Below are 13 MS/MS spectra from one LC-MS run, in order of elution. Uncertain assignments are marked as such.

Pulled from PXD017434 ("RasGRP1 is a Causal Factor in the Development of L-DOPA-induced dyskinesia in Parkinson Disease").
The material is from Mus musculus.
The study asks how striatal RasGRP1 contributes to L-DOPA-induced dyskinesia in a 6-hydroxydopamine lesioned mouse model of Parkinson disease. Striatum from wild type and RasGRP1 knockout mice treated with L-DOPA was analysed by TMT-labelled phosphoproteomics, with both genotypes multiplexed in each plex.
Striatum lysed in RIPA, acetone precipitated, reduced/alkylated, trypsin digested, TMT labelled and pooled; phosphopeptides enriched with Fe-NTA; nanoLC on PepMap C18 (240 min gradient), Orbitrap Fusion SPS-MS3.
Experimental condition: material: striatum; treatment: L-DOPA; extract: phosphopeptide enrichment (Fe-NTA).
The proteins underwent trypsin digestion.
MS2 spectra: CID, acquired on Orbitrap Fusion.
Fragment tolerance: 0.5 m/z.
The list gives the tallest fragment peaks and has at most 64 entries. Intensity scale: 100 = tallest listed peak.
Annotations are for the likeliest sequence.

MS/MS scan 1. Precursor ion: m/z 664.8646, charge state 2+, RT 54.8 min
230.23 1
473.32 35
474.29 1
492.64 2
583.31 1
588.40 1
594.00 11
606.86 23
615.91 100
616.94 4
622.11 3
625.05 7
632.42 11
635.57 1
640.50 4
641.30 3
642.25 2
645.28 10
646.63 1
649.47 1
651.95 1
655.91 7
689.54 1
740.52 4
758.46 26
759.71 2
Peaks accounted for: y2+ +PK(tmt) (473.32), y3+ +S(ph) (640.50), b4+ (588.40), b6-H3PO4+ (758.46), parent-H3PO4++ (615.91), parent-H2O++ (655.91), y2+ iso1 (474.29)
Proposed peptides:
1. (tmt)-SSAITS(ph)PK(tmt) 0.40

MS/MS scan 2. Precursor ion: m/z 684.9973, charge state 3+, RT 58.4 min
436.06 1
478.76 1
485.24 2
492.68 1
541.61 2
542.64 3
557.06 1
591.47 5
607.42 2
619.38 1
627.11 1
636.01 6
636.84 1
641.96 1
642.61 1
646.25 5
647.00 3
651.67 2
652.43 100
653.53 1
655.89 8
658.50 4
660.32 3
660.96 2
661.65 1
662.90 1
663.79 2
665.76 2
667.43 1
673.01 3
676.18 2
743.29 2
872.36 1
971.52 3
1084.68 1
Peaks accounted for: y6+ (646.25), y7+ +P (743.29), y9+ +VE (971.52), b8++ (591.47), b9-H2O++ (647.00), parent-H3PO4+++ (652.43)
Proposed peptides:
1. (tmt)-ES(ph)SREALVEPASESPR 0.40
2. (tmt)-ESS(ph)REALVEPASESPR 0.35
Positional isomers that this scan does not fully resolve.

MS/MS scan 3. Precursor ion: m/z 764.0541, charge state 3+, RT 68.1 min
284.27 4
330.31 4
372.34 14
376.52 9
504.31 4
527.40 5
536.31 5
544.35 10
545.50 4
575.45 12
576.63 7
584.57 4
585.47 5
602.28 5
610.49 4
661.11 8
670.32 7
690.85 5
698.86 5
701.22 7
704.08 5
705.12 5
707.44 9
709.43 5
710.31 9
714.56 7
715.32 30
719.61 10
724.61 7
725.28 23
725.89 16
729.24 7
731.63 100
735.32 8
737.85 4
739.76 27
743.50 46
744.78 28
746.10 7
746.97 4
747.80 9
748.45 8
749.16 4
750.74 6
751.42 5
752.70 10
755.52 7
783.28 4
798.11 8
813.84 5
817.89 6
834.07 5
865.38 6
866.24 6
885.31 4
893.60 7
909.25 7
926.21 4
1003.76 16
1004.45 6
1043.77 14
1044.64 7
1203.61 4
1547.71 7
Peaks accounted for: y1+ +K(tmt) (376.52), y3+ +AQ (575.45), y5+ +PA (743.50), y5++ (372.34), b6+ (783.28), b10+ (1203.61), b10++ (602.28), b12++ +DT (710.31), b13+ +Q (1547.71), b17-H3PO4++ (909.25), a6+ (755.52), parent-H3PO4+++ (731.63)
Proposed peptides:
1. (tmt)-GPPSSQGS(ph)PVDTQPAAQK(tmt) 0.85

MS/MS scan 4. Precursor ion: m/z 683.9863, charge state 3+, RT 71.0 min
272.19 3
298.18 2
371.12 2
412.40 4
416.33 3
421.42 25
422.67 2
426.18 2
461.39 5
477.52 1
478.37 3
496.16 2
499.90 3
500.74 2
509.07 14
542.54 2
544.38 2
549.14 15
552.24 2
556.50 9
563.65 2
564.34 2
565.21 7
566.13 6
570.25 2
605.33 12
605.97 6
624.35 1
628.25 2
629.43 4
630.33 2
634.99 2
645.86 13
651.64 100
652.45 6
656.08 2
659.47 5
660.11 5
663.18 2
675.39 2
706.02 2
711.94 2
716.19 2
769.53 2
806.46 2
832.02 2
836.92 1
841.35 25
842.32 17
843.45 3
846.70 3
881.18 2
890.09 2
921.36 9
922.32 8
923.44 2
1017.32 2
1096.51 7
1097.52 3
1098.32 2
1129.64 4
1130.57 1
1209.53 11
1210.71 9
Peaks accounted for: nothing assigned
Proposed peptides: not identified

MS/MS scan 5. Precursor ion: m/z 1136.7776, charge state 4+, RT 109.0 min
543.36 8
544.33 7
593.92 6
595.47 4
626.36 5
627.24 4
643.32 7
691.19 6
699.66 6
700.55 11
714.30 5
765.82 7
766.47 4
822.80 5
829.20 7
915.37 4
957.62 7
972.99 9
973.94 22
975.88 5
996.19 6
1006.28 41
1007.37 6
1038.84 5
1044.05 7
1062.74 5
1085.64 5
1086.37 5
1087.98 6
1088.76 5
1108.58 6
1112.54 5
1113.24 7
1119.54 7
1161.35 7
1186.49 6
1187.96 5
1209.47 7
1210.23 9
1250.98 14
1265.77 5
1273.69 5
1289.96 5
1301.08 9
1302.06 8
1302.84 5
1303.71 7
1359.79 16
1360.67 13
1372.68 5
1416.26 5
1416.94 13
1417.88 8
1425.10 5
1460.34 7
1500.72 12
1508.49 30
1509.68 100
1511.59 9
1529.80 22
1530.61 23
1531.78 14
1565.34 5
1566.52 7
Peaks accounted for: y13++ (972.99), y18++ (1273.69), y20++ +N(deam)G (1359.79), y23++ +PAE (1508.49), y23+++ (1006.28), b4+ (643.32), b5+ +A (714.30), b7+ +DQ (957.62), b8+ +Q (1085.64), b9+ +T (1186.49), b11+ +TE (1416.94), b12+ +L (1529.80), b22++ (1301.08), b26++ (1511.59), b4-NH3+ (626.36), b11+ iso1 (1417.88), b12+ iso1 (1530.61)
Proposed peptides:
1. (tmt)-QADVADQQTTELPAEN(deam)GETENQS(ph)PASEEEK(tmt)EAK(tmt)SD 0.80
2. (tmt)-QADVADQQTTELPAENGETEN(deam)QS(ph)PASEEEK(tmt)EAK(tmt)SD 0.05

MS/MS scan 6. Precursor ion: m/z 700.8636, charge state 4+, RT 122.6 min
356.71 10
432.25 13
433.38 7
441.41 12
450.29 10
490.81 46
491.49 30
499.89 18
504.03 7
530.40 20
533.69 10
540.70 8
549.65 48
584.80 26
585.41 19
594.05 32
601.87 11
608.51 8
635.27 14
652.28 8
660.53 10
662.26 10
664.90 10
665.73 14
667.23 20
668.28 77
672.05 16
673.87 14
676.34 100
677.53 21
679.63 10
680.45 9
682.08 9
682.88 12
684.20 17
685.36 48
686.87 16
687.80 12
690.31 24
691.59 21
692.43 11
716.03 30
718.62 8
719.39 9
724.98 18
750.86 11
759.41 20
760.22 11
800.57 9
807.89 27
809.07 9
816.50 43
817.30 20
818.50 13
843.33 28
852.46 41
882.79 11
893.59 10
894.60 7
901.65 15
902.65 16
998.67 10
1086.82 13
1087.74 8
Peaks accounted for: y3+ +PGK(tmt) (530.40), y8++ (594.05), y11++ +SDE (759.41), y12++ +N (816.50), y14++ +VA (901.65), y16+++ +TV (668.28), b8+ (998.67), b12++ (685.36), b19-H3PO4++ (1086.82), y10++ or y19-H3PO4+++ (716.03), parent-H3PO4++++ (676.34)
Proposed peptides:
1. (tmt)-DVLGPSTVVANSDEPQHLT(ph)PGK(tmt) via the M+1 peak 0.85

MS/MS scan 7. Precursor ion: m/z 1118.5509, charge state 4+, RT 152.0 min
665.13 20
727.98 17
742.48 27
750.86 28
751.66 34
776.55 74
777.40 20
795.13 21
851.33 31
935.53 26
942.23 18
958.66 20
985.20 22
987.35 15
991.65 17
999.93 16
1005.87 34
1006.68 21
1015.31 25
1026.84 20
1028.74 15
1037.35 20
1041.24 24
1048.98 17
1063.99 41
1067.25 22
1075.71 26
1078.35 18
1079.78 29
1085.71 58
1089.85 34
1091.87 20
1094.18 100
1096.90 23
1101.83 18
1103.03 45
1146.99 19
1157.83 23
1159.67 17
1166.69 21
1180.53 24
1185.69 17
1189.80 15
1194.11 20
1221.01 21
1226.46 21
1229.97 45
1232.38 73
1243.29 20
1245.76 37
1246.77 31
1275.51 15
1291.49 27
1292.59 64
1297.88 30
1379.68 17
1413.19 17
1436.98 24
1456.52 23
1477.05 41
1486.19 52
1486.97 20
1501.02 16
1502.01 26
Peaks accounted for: nothing assigned
Proposed peptides: none found

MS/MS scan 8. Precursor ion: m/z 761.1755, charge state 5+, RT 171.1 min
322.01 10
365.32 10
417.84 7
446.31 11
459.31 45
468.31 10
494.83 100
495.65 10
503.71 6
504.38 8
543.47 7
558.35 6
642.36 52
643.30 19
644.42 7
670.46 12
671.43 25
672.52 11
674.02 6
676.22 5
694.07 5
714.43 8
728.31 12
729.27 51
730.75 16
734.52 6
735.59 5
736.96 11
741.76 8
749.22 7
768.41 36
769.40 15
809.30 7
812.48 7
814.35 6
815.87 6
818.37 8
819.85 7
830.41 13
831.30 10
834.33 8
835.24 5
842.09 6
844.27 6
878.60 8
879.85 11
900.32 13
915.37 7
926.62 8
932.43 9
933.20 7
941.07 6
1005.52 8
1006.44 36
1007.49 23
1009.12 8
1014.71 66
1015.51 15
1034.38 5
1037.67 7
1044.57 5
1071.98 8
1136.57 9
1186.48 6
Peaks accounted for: y4+ (446.31), y6+ +PV (642.36), y6++ (322.01), y7+ +S (729.27), y7++ (365.32), y10+ +SDI (1044.57), y15++ (830.41), y16++ +V (879.85), y17++ +A (915.37), y19++ +PT (1014.71), b4+ (558.35), b5+ +L (671.43), b6+ +Y (834.33), b7++ +T (468.31), b8+ +A (1006.44), b19++ (1071.98), y6+ iso1 (643.30), b5+ iso1 (672.52), b6+ iso1 (835.24), b8+ iso1 (1007.49)
Proposed peptides:
1. (tmt)-SSPGLYTAPVQDSLQPTAVS(ph)PTYSSDISPVSPSR via the M+1 peak 0.40
2. (tmt)-SSPGLYTAPVQDSLQPTAVSPTYS(ph)SDISPVSPSR via the M+1 peak 0.20
3. (tmt)-SSPGLYTAPVQDSLQPTAVSPTY(ph)SSDISPVSPSR via the M+1 peak 0.10
4. (tmt)-SSPGLYTAPVQDSLQPTAVSPT(ph)YSSDISPVSPSR via the M+1 peak 0.10
Positional isomers that this scan does not fully resolve.

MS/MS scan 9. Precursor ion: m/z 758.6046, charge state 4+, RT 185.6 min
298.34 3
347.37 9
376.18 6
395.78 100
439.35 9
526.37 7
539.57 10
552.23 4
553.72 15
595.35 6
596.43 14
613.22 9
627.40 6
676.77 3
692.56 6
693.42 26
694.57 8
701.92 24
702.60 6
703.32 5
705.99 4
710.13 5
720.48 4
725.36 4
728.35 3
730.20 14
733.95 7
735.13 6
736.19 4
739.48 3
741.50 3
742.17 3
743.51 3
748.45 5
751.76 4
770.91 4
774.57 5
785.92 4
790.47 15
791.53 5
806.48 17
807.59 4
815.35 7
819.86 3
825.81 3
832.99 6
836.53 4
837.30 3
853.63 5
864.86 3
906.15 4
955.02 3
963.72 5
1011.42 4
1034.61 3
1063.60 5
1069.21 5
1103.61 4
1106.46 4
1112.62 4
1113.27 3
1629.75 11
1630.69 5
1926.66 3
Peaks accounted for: y2+ +YK(tmt) (539.57), y3+ +G (596.43), y4+ +P (693.42), y4++ (347.37), y5+ +P (790.47), y5++ (395.78), y6++ +S (439.35), y11++ (701.92), y14++ +PTA (836.53), b3+ +(tmt)-YAY (627.40), b4+ +F (774.57), b7+ +N(deam)GC(cam) (1106.46), b12+ (1629.75), y17-H2O++ (1034.61), b11-H2O++ (770.91), b12-H2O++ (806.48), b17-H2O++ (1069.21), b18-H2O++ (1112.62), b7++ or y8++ (553.72), y4+ iso1 (694.57), y5+ iso1 (791.53), b12+ iso1 (1630.69)
Proposed peptides:
1. (tmt)-YAYFN(deam)GC(cam)SS(ph)PTAPLSPMSPPGYK(tmt) 0.90

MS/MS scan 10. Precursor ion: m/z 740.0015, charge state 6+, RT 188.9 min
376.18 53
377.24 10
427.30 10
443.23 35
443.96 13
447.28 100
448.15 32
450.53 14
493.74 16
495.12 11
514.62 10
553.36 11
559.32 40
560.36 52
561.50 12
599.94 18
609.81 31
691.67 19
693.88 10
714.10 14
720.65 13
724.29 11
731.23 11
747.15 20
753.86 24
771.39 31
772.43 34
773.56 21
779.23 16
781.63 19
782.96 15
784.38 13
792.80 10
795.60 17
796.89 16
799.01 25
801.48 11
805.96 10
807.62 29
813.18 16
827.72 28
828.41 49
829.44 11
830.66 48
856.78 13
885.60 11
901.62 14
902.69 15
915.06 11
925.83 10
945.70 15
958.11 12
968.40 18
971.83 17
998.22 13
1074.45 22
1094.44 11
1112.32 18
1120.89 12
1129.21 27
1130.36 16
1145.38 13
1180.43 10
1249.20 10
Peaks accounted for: y1+ +K(tmt) (376.18), y2+ +A (447.28), y3+ +L (560.36), y6+ +PDI (885.60), y6++ (443.23), y12++ (799.01), b11++ (771.39), b18++ (1129.21), a3+ (559.32), y1+ iso1 (377.24), y2+ iso1 (448.15), y3+ iso1 (561.50)
Proposed peptides:
1. (tmt)-IDEPNTPYHNMIGDDEDAYSDSEGNEVMT(ph)PDILAK(tmt) via the M+1 peak 0.45
2. (tmt)-IDEPNTPYHNMIGDDEDAYSDS(ph)EGNEVMTPDILAK(tmt) via the M+1 peak 0.15
3. (tmt)-IDEPNTPYHNMIGDDEDAYS(ph)DSEGNEVMTPDILAK(tmt) via the M+1 peak 0.15
4. (tmt)-IDEPNTPYHNMIGDDEDAY(ph)SDSEGNEVMTPDILAK(tmt) via the M+1 peak 0.10
Positional isomers that this scan does not fully resolve.

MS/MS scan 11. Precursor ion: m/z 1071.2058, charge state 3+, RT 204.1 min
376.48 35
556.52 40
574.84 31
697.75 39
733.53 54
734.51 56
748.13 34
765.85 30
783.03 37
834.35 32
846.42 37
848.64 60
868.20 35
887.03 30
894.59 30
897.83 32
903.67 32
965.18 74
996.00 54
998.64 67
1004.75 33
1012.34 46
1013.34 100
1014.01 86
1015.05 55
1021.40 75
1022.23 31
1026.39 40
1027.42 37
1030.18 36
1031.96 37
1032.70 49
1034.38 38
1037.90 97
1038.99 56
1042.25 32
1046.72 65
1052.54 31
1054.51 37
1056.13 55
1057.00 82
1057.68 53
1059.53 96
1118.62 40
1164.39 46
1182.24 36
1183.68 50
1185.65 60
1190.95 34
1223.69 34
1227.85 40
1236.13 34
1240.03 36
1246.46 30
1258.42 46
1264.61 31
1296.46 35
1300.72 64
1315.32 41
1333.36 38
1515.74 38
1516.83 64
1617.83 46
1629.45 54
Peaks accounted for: y7+ (733.53), y8+ +I (846.42), y11+ +IPE (1185.65), y12+ +D (1300.72), y14+ +SQ(deam) (1516.83), y22++ (1164.39), b7+ (998.64), b14++ (848.64), b17++ +SQ(deam)D (1014.01), b20++ +IPE (1183.68), b21++ +I (1240.03), b17-H3PO4++ (965.18)
Proposed peptides:
1. (tmt)-TRSPDVIS(ph)SASTALSQ(deam)DIPEIASEALSR 0.20
2. (tmt)-TRSPDVISSAST(ph)ALSQDIPEIASEALSR via the M+1 peak 0.10
3. (tmt)-TRSPDVISSAS(ph)TALSQDIPEIASEALSR via the M+1 peak 0.10
4. (tmt)-TRSPDVISS(ph)ASTALSQDIPEIASEALSR via the M+1 peak 0.05

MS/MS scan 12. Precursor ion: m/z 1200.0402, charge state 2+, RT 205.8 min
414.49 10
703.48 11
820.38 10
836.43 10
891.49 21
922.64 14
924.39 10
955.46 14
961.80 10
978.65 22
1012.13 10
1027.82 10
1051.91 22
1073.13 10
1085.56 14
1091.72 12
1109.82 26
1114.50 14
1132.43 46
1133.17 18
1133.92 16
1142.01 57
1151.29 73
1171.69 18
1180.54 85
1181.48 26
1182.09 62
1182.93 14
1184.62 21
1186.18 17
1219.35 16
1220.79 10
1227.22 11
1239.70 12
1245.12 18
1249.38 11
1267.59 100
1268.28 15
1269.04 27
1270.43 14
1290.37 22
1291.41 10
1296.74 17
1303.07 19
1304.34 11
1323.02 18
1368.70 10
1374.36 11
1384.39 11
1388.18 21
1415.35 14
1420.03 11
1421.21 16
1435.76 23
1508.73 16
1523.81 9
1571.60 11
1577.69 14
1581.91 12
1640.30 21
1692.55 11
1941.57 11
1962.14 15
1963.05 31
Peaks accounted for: y10+ (1132.43), y11+ +S (1219.35), y12+ +A (1290.37), y14+ +SM (1508.73), b2+ +(tmt)-LA (414.49), b6+ (820.38), b7+ +A (891.49), b8+ +S (978.65), b10+ +MA (1180.54), b11+ +S (1267.59), b13+ +PA (1435.76), y10-H2O+ (1114.50), b9-H2O+ (1091.72), b10+ iso1 (1181.48), y12+ iso1 (1291.41)
Proposed peptides:
1. (tmt)-LADFGSASMASPANSFVGTPY(ph) 0.35
2. (tmt)-LADFGSASMASPANS(ph)FVGTPY 0.25
3. (tmt)-LADFGSASMASPANSFVGT(ph)PY 0.25
Positional isomers that this scan does not fully resolve.

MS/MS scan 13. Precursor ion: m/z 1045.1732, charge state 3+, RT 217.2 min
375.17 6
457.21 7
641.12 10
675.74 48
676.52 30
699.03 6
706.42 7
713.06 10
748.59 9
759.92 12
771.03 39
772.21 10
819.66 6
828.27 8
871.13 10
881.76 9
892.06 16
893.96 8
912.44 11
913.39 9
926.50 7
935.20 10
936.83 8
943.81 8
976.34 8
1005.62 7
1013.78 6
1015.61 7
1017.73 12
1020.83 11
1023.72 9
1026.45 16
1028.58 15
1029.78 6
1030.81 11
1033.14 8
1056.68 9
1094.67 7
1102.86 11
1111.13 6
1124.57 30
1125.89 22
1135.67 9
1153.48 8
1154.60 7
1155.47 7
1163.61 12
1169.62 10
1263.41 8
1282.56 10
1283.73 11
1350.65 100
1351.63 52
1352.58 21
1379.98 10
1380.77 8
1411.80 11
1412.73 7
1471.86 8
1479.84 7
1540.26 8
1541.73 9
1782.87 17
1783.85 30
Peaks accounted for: y3+ +SLR (375.17), y10+ (1124.57), y12+ +PE (1350.65), y12++ (675.74), y20++ (1111.13), b6+ (912.44), b9+ +GAL (1153.48), b10+ +E (1282.56), b11+ +E (1411.80), b11++ (706.42), b12++ +E (771.03), b14+ +LE (1782.87), b14++ (892.06), b23++ (1379.98), b3-H3PO4+ (457.21), b9-H2O+ (1135.67), b9+ iso1 (1154.60), y12+ iso1 (1351.63), b11+ iso1 (1412.73)
Proposed peptides:
1. (tmt)-ASS(ph)PPYGALEEELEPEPSAFSFLSLR via the M+1 peak 0.55
2. (tmt)-ASSPPY(ph)GALEEELEPEPSAFSFLSLR via the M+1 peak 0.25
3. (tmt)-AS(ph)SPPYGALEEELEPEPSAFSFLSLR via the M+1 peak 0.10
Positional isomers that this scan does not fully resolve.